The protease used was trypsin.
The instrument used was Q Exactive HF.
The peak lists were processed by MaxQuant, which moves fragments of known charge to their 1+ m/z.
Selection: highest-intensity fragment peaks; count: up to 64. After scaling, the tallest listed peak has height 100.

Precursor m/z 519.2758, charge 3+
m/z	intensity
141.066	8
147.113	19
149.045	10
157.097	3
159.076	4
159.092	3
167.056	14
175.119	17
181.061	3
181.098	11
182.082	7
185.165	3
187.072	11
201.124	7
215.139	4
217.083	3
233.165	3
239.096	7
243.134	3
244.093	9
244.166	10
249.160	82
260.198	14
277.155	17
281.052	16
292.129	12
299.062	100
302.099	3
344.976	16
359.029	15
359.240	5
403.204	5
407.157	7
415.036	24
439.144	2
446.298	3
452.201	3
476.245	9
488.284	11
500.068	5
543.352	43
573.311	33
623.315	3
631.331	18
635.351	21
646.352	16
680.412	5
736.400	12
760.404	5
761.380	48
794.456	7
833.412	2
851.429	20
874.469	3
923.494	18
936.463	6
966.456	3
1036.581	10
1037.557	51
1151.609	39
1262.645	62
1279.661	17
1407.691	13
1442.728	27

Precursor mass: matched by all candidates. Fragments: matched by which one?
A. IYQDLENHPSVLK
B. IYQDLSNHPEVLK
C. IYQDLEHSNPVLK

Option A: IYQDLENHPSVLK. Matched b and y ions per candidate: 12 for A, 8 for B and 9 for C.

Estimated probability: 99%
Fragment annotation: {"a_2": 249.160, "y_11-NH3": 1262.645, "y_5": 543.352, "y_10": 1151.609, "y_12": 1442.728, "y_1": 147.113, "y_11-H2O++": 631.331, "y_8": 923.494, "y_11": 1279.661, "b_2": 277.155, "y_2": 260.198, "y_9": 1036.581, "internal-YQD": 407.157, "y_7": 794.456, "y_6": 680.412, "y_4-NH3++": 215.139, "y_4": 446.298}